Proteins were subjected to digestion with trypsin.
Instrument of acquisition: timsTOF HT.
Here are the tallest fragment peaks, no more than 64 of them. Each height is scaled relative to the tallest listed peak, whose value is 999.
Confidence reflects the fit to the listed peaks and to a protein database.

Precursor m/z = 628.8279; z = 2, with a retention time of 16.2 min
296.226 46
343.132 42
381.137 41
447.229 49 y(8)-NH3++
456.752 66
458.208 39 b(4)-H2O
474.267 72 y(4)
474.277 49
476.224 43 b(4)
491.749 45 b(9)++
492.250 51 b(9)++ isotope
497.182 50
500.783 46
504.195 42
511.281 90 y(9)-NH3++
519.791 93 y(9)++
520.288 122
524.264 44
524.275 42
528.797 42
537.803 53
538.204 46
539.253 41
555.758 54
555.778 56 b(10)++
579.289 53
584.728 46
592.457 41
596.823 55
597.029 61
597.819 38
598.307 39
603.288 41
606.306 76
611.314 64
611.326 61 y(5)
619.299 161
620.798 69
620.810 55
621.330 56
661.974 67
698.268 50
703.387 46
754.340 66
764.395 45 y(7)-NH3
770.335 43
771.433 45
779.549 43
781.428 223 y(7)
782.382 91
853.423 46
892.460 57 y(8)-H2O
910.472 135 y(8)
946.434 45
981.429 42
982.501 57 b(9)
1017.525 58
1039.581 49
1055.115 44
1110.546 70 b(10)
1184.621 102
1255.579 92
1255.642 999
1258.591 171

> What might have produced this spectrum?
SMKEGIHAQQK
P(correct): 99%
Could also be: n/a

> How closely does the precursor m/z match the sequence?
The calculated m/z equals 628.8244; accordingly, the error equals +5.5 ppm.

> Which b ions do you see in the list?
b4, b9 and b10.

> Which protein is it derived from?
Alpha-S1-casein (CSN1S1, P02662, Bos taurus), residues 137 to 147.

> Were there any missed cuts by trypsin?
1: after K3.